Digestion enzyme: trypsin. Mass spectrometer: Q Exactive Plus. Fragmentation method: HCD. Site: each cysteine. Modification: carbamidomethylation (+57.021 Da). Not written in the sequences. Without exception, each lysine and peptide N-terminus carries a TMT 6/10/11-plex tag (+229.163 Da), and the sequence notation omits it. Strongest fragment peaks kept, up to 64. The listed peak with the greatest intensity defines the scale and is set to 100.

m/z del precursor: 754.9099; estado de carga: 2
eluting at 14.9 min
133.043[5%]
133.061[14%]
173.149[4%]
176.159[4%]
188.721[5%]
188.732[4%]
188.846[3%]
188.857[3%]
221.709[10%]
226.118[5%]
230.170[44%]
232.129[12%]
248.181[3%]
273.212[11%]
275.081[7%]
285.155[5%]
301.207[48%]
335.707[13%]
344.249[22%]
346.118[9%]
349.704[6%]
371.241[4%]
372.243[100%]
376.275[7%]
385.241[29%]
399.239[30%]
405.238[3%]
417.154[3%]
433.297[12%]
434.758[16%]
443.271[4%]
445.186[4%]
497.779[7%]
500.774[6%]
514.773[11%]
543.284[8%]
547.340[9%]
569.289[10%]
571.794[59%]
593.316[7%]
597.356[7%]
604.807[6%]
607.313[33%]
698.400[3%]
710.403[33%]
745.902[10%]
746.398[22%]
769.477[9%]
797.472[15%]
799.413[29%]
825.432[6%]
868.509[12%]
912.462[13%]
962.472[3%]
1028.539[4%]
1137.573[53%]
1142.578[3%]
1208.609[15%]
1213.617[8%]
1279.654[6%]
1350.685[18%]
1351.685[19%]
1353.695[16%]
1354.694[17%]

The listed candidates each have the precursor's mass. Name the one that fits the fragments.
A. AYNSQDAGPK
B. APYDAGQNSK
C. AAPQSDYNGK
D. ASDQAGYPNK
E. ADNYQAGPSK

The answer is AAPQSDYNGK, option C. In terms of matched b and y ions, the counts are 4 for A, 4 for B, 15 for C, 4 for D and 4 for E.

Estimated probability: 0.99
Peak annotations:
- b2, 372.243
- y8, 1137.573
- b1, 301.207
- intact tag, 230.170
- y4, 710.403
- b6, 799.413
- prec-NH3++, 746.398
- a2, 344.249
- y9, 1208.609
- y6, 912.462
- y2, 433.297
- a1, 273.212
- y8++, 569.289
- prec-H2O++, 745.902
- y3, 547.340
- b4, 597.356
- y1, 376.275
- y9++, 604.807
- y5, 825.432
- int. PQ, 226.118
- b7, 962.472